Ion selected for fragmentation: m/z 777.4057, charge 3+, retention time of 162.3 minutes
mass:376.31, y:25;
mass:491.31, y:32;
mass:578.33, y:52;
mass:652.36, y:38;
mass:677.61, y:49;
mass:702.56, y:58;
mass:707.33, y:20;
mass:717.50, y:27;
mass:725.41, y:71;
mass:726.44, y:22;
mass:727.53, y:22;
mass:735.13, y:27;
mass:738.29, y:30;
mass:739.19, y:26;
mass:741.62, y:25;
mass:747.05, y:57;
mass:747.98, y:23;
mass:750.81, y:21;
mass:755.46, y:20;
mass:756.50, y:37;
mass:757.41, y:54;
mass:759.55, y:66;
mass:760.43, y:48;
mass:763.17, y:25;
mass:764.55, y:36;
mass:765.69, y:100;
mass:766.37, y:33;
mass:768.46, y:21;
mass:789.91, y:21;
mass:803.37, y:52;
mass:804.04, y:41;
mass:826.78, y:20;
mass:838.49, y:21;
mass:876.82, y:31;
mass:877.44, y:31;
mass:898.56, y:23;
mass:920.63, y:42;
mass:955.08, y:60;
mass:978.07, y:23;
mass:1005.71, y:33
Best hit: TTTLNEELGQIEYIFSDK(+229.16), 90%
Mods: a TMT 6/10/11-plex tag on K18; Monoisotopic mass: 2329.1892 Da; Precursor mass error: +2.6 ppm; Explained intensity: 31%; Backbone bonds with an ion: 5 of 17; From protein: Probable phospholipid-transporting ATPase IM (ATP8B4, Q8TF62); Residues: 376-393; Species: Homo sapiens; Precursor neutral mass: 2329.195 Da; Order not shown by the fragments: T1-Y13
Peak annotations: y4 725.41 | b13++ 747.05 | y3 578.33 | b14++ 803.37 | b16++ 920.63 | y2 491.31 | b15++ 877.44 | y1 376.31 | b17++ 978.07 | y4 iso1 726.44 | y5 838.49 | y4-H2O 707.33

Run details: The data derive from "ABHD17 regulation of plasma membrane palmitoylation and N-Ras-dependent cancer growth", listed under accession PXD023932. Sample from Homo sapiens. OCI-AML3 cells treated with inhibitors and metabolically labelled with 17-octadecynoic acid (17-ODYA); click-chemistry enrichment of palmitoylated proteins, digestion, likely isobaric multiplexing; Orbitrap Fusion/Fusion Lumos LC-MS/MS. Sample conditions: strain: OCI-AML3; material: cells. Peptides were generated by digestion with trypsin. The fragments were produced by CID. Fragment masses are of low resolution, good to about 0.5 m/z.